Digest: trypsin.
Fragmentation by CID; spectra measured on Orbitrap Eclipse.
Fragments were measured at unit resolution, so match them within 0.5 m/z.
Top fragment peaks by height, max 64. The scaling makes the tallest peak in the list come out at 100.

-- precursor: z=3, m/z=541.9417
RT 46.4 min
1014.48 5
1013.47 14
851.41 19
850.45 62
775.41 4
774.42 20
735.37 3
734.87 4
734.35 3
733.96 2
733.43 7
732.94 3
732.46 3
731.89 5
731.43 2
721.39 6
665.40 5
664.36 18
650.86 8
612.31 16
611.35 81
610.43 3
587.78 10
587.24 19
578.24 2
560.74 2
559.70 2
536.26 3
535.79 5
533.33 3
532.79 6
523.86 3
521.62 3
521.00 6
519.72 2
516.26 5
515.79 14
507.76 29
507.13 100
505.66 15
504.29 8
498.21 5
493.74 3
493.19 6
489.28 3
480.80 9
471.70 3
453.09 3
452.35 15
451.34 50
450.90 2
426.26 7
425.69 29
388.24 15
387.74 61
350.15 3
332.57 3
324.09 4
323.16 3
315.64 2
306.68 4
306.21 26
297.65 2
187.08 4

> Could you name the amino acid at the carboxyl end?
The residue is lysine (K).

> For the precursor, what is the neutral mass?
By the relation M = (m/z − 1.00728) × 3, M is 1622.803 Da.

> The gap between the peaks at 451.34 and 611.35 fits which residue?
The peaks are 160.01 apart, matching cysteine (C) with carbamidomethylation with residue mass 160.03.

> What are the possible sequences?
[+304.2071]-AGAC[+57.0215]GEYC[+57.0215]K[+304.2071] (0.99)

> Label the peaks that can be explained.
  306.21 y2²⁺
  387.74 y3²⁺
  425.69 b6²⁺
  451.34 y1
  480.80 y5²⁺
  504.29 b3
  507.13 b7²⁺
  560.74 y6²⁺
  587.24 b8²⁺ or y7-H2O²⁺
  611.35 y2
  612.31 y2+i
  664.36 b4
  665.40 b4+i
  721.39 b5
  774.42 y3
  775.41 y3+i
  850.45 b6
  851.41 b6+i
  1013.47 b7
  1014.48 b7+i

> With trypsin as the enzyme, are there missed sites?
Missed sites: 0.

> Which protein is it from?
Dipeptide-binding ABC transporter, periplasmic substrate-binding component (KY5_5211, A0A291QEU3), residues 354 to 362.